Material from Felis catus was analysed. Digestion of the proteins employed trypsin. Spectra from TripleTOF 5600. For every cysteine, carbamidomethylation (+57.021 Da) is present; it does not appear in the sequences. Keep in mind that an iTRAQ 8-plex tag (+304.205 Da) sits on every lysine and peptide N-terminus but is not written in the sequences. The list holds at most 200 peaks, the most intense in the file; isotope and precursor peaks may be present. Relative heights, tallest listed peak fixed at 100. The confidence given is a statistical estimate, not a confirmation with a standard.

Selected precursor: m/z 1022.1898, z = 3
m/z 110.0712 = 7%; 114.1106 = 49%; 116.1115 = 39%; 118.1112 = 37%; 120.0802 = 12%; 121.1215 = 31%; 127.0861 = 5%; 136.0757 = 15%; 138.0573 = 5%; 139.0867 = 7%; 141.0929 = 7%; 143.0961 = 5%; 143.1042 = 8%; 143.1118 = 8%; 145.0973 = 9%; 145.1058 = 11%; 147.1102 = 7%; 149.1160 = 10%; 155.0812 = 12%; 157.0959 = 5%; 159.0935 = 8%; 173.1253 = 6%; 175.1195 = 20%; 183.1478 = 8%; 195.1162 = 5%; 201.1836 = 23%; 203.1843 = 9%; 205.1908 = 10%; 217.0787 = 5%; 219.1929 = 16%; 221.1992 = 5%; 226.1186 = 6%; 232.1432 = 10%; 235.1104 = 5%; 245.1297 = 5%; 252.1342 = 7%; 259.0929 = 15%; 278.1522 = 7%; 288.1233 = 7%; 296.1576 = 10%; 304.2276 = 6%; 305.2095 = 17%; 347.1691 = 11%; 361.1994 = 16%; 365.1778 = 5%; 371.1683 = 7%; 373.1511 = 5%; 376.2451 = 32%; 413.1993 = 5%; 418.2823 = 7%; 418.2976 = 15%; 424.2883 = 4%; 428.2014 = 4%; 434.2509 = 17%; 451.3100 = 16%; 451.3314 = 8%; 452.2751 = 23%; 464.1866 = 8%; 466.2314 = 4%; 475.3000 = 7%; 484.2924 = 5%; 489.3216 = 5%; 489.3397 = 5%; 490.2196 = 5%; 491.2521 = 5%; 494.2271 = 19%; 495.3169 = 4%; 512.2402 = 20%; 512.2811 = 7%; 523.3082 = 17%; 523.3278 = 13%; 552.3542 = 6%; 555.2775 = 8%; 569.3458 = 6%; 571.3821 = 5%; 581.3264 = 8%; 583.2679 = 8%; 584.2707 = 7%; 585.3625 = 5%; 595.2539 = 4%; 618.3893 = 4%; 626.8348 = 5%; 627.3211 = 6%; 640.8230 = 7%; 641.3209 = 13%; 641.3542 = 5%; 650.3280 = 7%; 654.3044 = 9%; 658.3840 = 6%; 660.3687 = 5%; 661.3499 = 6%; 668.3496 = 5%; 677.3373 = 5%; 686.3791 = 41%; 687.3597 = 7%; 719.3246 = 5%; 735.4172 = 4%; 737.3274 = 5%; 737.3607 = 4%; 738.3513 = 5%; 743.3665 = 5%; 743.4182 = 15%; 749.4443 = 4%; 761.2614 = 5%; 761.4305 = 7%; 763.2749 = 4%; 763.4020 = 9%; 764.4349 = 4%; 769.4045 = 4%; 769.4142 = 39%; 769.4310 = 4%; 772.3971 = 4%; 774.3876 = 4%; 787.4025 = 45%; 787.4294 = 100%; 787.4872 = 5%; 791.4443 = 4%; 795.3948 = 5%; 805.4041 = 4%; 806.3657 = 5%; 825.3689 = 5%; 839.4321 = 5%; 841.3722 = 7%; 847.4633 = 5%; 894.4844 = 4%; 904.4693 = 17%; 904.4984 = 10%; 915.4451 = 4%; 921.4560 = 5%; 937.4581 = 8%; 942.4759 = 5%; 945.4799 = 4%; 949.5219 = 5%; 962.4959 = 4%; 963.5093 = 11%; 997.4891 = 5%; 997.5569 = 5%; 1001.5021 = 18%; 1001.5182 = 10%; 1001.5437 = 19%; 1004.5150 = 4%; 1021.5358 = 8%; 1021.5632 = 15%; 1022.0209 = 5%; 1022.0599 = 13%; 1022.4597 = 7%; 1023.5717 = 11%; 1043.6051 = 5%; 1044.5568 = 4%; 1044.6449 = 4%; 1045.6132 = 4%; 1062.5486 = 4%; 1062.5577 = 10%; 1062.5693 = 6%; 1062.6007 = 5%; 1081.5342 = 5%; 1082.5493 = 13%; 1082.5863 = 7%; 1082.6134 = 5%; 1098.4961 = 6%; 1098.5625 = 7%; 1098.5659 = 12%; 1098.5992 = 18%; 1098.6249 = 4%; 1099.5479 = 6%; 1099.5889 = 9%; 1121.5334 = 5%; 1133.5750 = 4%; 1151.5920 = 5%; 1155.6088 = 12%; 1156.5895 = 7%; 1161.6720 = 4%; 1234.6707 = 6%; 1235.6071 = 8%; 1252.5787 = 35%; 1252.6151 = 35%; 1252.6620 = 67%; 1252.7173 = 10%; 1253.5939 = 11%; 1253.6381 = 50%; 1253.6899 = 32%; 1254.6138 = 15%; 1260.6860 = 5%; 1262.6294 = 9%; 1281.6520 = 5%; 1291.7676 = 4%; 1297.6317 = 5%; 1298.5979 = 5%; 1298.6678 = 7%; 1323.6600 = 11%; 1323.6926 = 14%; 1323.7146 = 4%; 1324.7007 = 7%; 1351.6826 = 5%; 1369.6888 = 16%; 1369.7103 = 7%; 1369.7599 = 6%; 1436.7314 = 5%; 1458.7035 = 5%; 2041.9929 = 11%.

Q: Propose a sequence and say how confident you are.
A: {"FAYTPPTSEAATSLAPGPPPFGLEWR": 0.99}

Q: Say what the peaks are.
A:
- 114.1106: tag reporter
- 116.1115: tag reporter
- 118.1112: tag reporter
- 121.1215: tag reporter
- 136.0757: immonium Y
- 159.0935: immonium W
- 175.1195: y1
- 226.1186: internal-APG
- 252.1342: internal-PGP
- 361.1994: y2
- 424.2883: a1
- 452.2751: b1
- 495.3169: a2
- 512.2402: internal-PPTSE
- 523.3278: b2
- 626.8348: y11²⁺
- 658.3840: a3
- 686.3791: b3
- 769.4142: b4-H2O
- 787.4294: b4
- 839.4321: y16-H2O²⁺
- 904.4693: y7
- 963.5093: b6-H2O
- 1001.5182: y8
- 1081.5342: y9-NH3
- 1082.5493: y21-NH3²⁺
- 1082.5863: b7
- 1098.5659: y9
- 1151.5920: b8-H2O
- 1155.6088: y10
- 1235.6071: y11-NH3
- 1252.6620: y11
- 1262.6294: y24-H2O²⁺
- 1298.6678: b9
- 1323.6926: y12
- 1324.7007: y12 isotope
- 1351.6826: b10-H2O
- 1369.6888: b10